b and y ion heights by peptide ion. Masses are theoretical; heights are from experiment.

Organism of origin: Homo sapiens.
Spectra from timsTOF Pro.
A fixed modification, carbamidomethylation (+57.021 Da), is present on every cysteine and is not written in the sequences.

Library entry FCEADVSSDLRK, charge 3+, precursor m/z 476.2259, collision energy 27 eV
- (303.214, 23.7) (y2)
- (308.106, 19.2) (b2)
- (309.682, 27.9) (y5++)
- (353.198, 41.6) (y6++)
- (416.298, 51.6) (y3)
- (437.149, 32.0) (b3)
- (460.246, 28.3) (y8++)
- (495.764, 11.4) (y9++)
- (508.186, 24.7) (b4)
- (531.325, 32.9) (y4)
- (560.286, 30.6) (y10++)
- (618.357, 72.6) (y5)
- (623.213, 48.4) (b5)
- (640.301, 18.7) (y11++)
- (640.782, 45.2) (b11++)
- (705.389, 100.0) (y6)
- (804.457, 7.3) (y7)
- (919.484, 12.8) (y8)
- (990.521, 26.9) (y9)
- (1119.564, 17.8) (y10)

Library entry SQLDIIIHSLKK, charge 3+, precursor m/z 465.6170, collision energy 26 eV
- (216.098, 25.6) (b2)
- (275.208, 15.0) (y2)
- (306.695, 21.3) (y5++)
- (329.182, 8.3) (b3)
- (363.237, 9.1) (y6++)
- (388.292, 16.9) (y3)
- (419.779, 30.0) (y7++)
- (444.209, 16.9) (b4)
- (475.324, 49.4) (y4)
- (476.321, 48.9) (y8++)
- (533.835, 40.8) (y9++)
- (557.293, 10.7) (b5)
- (590.377, 45.4) (y10++)
- (612.383, 100.0) (y5)
- (654.406, 8.6) (y11++)
- (670.377, 11.4) (b6)
- (725.467, 64.6) (y6)
- (838.551, 52.1) (y7)
- (951.635, 13.4) (y8)
- (1066.662, 13.9) (y9)

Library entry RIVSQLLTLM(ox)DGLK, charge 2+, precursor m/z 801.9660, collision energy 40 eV
- (260.197, 29.4) (y2)
- (317.218, 61.1) (y3)
- (369.261, 15.8) (b3)
- (432.245, 59.3) (y4)
- (456.293, 41.6) (b4)
- (579.281, 55.2) (y5)
- (584.352, 34.4) (b5)
- (692.365, 9.1) (y6)
- (697.436, 66.5) (b6)
- (793.412, 48.0) (y7)
- (810.520, 100.0) (b7)
- (906.496, 19.0) (y8)
- (911.567, 39.8) (b8)
- (1019.581, 10.4) (y9)
- (1024.651, 35.3) (b9)
- (1147.639, 11.3) (y10)
- (1171.687, 37.5) (b10)
- (1234.671, 21.3) (y11)
- (1286.714, 16.7) (b11)
- (1343.735, 10.0) (b12)
- (1456.819, 19.0) (b13)

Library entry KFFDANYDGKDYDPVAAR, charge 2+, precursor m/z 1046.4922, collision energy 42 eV
- (423.239, 48.5) (b3)
- (513.314, 100.0) (y5)
- (538.266, 76.8) (b4)
- (723.346, 10.1) (b6)
- (791.405, 69.7) (y7)
- (1001.436, 36.4) (b8)
- (1206.575, 27.3) (y11)
- (1579.670, 20.2) (b13)